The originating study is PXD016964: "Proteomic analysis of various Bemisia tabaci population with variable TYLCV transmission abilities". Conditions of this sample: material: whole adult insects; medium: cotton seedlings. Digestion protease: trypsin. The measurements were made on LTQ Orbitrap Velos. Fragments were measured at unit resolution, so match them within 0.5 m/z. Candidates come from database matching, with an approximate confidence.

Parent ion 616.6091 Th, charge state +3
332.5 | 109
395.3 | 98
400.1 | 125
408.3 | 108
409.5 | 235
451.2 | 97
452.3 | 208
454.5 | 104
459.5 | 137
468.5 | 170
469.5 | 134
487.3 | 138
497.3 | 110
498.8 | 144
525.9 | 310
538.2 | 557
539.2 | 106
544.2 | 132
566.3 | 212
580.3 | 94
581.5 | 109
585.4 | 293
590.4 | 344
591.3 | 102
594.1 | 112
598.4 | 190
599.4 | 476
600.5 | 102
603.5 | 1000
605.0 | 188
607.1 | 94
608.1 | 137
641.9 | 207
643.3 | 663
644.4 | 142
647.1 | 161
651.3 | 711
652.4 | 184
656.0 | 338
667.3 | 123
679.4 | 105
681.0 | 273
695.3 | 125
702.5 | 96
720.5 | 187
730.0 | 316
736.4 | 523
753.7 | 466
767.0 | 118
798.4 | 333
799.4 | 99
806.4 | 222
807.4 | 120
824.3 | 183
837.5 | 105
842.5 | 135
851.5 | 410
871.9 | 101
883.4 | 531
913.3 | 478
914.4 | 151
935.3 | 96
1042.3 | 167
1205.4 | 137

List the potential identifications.
DKDQGVYEDFIEC(mmts)LK
P(correct): 99%

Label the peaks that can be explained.
468.5 b8^2, 487.3 b4, 525.9 b9^2, 538.2 y4, 539.2 y4 M+1, 544.2 b5, 590.4 b10-H2O^2, 599.4 b10^2, 603.5 y9^2, 643.3 b6, 644.4 b6 M+1, 651.3 y5, 652.4 y5 M+1, 656.0 b11^2, 720.5 b12^2, 798.4 y6, 799.4 y6 M+1, 806.4 b7, 807.4 b7 M+1, 842.5 b14-H2O^2, 851.5 b14^2, 913.3 y7, 914.4 y7 M+1

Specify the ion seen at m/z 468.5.
m/z 468.5 is assigned as b8^2, that is, the first 8 residues (DKDQGVYE), charge 2+.

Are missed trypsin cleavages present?
1, located after K2.